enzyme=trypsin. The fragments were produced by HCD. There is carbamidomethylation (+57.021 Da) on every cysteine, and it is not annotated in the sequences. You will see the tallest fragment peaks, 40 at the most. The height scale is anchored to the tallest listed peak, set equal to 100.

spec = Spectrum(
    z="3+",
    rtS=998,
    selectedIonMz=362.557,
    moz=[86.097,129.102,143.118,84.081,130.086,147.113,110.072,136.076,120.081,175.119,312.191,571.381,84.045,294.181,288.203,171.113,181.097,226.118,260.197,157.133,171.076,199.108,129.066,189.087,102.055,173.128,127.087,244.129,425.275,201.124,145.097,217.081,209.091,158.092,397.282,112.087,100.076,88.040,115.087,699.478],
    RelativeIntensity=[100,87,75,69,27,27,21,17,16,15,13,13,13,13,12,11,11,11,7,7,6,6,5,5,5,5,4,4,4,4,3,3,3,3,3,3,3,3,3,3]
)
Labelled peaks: [(147.113, "y1"), (260.197, "y2"), (571.381, "y5"), (699.478, "y6"), (171.113, "b2"), (129.102, "y1-H2O"), (130.086, "y1-NH3"), (143.118, "a2"), (173.128, "internal-VT-CO"), (181.097, "internal-PT-H2O"), (189.087, "internal-TD-CO"), (199.108, "internal-PT"), (201.124, "internal-VT"), (217.081, "internal-TD"), (244.129, "internal-DK"), (294.181, "internal-PTL-H2O"), (312.191, "internal-PTL"), (425.275, "internal-PTLI"), (84.081, "immonium K-NH3"), (86.097, "immonium L/I"), (88.040, "immonium D")]
Call: AVTDKPTLIK
Probability: 0.99
PTMs: none; Molecular formula: C49H88N12O15; Theoretical neutral mass: 1084.6492 Da; Explained intensity: 76%; Residues the ladder does not order: A1-V2, T3-D4, P6-L8